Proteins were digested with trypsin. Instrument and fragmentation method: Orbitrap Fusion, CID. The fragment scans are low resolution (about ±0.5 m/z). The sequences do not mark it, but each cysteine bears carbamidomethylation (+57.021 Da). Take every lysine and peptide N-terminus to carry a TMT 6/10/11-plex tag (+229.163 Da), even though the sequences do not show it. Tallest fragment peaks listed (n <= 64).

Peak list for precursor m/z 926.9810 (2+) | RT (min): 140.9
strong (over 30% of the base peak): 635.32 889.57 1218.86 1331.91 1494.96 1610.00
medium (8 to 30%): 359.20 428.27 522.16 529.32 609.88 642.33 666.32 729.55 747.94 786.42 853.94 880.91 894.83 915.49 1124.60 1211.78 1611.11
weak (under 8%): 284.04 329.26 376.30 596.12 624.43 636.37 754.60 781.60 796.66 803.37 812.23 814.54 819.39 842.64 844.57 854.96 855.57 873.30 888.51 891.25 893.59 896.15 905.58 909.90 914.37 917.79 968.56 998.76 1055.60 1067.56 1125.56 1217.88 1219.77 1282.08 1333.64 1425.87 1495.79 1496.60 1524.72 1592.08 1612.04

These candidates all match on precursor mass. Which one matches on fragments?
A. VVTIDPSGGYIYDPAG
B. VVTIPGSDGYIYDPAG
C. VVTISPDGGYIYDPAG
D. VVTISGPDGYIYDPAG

Answer: D (VVTISGPDGYIYDPAG). Matched b and y ions by option: 18 for A, 18 for B, 19 for C and 21 for D.

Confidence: near certain
Peak labels:
| m/z | ion |
|---|---|
| 329.26 | b1 |
| 359.20 | y4 |
| 428.27 | b2 |
| 522.16 | y5 |
| 529.32 | b3 |
| 624.43 | b4-H2O |
| 635.32 | y6 |
| 636.37 | y6+i |
| 642.33 | b4 |
| 729.55 | b5 |
| 786.42 | b6 |
| 998.76 | b8 |
| 1055.60 | b9 |
| 1067.56 | y10 |
| 1124.60 | y11 |
| 1125.56 | y11+i |
| 1211.78 | y12 |
| 1218.86 | b10 |
| 1219.77 | b10+i |
| 1331.91 | b11 |
| 1425.87 | y14 |
| 1494.96 | b12 |
| 1495.79 | b12+i |
| 1524.72 | y15 |
| 1592.08 | b13-H2O |
| 1610.00 | b13 |
| 1611.11 | b13+i |